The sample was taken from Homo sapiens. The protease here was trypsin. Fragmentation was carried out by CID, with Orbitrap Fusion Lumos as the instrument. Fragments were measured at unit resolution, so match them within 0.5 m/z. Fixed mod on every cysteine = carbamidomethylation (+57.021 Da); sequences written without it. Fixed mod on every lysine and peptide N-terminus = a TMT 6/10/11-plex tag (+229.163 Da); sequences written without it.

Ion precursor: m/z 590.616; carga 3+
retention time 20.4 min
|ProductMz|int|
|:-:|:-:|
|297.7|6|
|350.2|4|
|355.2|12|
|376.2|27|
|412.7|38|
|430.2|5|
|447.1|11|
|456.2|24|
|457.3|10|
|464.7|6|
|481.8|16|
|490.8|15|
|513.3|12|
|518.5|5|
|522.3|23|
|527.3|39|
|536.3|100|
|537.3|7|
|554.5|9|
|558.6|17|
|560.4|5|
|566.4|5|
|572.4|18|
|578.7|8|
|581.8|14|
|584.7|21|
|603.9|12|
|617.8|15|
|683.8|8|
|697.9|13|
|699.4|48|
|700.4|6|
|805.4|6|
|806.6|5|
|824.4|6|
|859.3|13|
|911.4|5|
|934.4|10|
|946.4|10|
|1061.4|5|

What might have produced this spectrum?
1. NLHDDSCYCK (99%)

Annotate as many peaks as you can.
536.3 = y2, 699.4 = y3, 527.3 = b7-H2O^2+, 412.7 = b5^2+, 376.2 = y1, 456.2 = b6^2+, 522.3 = y6-H2O^2+, 584.7 = parent-H2O^3+, 617.8 = b8^2+, 697.9 = b9^2+, 859.3 = y4, 355.2 = b4^2+, 447.1 = b6-H2O^2+, 946.4 = y5, 537.3 = y2 isotope, 464.7 = y5-H2O^2+, 824.4 = b5, 297.7 = b3^2+, 700.4 = y3 isotope, 430.2 = y4^2+, 566.4 = a3, 1061.4 = y6, 911.4 = b6, 350.2 = y3^2+

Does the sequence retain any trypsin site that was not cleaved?
None were missed.

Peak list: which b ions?
b3, b4, b5, b6, b8 and b9.

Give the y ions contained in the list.
y1, y2, y3, y4, y5 and y6.